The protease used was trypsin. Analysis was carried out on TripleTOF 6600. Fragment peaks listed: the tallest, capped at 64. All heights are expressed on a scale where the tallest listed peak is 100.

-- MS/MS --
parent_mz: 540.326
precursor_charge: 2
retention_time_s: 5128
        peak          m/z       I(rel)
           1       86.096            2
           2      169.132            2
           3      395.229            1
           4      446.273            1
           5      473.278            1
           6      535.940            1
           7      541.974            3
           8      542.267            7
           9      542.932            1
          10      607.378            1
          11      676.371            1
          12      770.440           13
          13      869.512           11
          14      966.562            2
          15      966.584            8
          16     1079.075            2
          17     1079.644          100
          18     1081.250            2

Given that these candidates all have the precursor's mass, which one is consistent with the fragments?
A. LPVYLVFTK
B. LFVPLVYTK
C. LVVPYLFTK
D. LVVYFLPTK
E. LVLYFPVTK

(A)
b and y ion matches: 6 for A, 1 for B, 2 for C, 1 for D and 1 for E.

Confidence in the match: 99%
Assignments: 395.229: y3+ | 607.378: y5+ | 770.440: y6+ | 869.512: y7+ | 966.562: y8+ | 473.278: b4+ | 1079.644: parent+ | 86.096: L/I immonium